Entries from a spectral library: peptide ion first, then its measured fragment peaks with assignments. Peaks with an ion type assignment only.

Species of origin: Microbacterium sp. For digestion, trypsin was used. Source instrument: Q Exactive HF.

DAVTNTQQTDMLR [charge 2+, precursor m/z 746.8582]
(159.077,480) a2,(175.119,501) y1,(187.072,999) b2,(201.124,129) internal VT,(216.098,168) internal TN,(286.140,344) b3,(635.321,396) y5,(763.380,195) y6,(891.434,214) y7,(992.487,456) y8
(1089.511,150) y9-17,(1106.523,537) y9,(1190.544,166) y10-17,(1207.585,886) y10
ID confidence: 99%

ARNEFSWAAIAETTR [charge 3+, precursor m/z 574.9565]
(120.081,471) immonium F,(157.133,236) internal AI-28,(158.093,56) y1-17,(159.091,999) immonium W,(173.091,34) internal AE-28,(175.119,302) y1,(185.128,197) internal AI,(201.087,95) internal AE,(203.101,32) internal TT,(246.126,30) internal SW-28
(274.119,48) internal SW,(276.167,31) y2,(360.184,40) y3-17,(377.211,217) y3,(471.235,91) b4,(488.247,51) y4-18,(506.257,360) y4,(577.294,908) y5,(618.300,110) b5,(677.335,37) a6
(687.326,137) b6-18,(690.375,365) y6,(705.330,209) b6,(761.413,443) y7,(832.453,166) y8,(863.420,112) a7,(891.411,139) b7,(934.448,59) a8,(962.451,126) b8,(1005.488,128) a9
(1033.476,291) b9
ID confidence: 99%

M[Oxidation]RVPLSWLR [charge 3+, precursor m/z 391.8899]
(86.097,398) immonium L/I,(158.093,51) y1-17,(159.092,126) immonium W,(175.119,348) y1,(240.145,44) b2-64,(246.123,61) internal SW-28,(271.177,55) y2-17,(274.120,103) internal SW,(288.203,218) y2,(304.143,150) b2
(339.214,43) b3-64,(375.217,171) a3,(403.212,999) b3,(474.283,151) y3,(561.314,556) y4
ID confidence: 99%

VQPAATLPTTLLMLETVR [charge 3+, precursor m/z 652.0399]
(141.103,112) internal PA-28,(169.097,225) internal PA,(175.119,533) y1,(211.108,440) b2-17,(215.139,122) internal TL,(228.135,999) b2,(240.135,385) internal PAA,(274.188,114) y2,(341.182,180) internal PAAT,(375.237,203) y3
(454.265,208) internal PAATL,(504.279,354) y4,(617.366,562) y5,(748.406,998) y6,(861.486,636) y7,(957.538,134) y8-17,(1273.735,716) y11
ID confidence: 99%

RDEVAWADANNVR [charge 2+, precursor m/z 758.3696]
(112.088,79) immonium R-17,(157.108,213) y1-18,(175.119,642) y1,(255.109,79) b2-17,(272.136,114) b2,(401.179,138) b3,(573.311,999) y5,(943.428,971) b8,(1016.498,95) y9,(1115.558,220) y10
(1242.556,93) b11,(1244.600,100) y11,(1359.627,122) y12
ID confidence: 99%

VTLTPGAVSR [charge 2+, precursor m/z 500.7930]
(70.066,502) immonium P,(72.081,641) immonium V,(74.061,69) immonium T,(86.097,964) immonium L/I,(158.092,52) y1-17,(173.129,396) a2,(175.119,142) y1,(183.113,161) b2-18,(187.144,163) internal TL-28,(199.109,51) internal TP
(201.123,347) b2,(215.139,182) internal TL,(296.196,298) b3-18,(316.187,58) internal TLT,(489.280,84) y5,(586.331,999) y6,(687.381,216) y7,(800.458,232) y8
ID confidence: 99%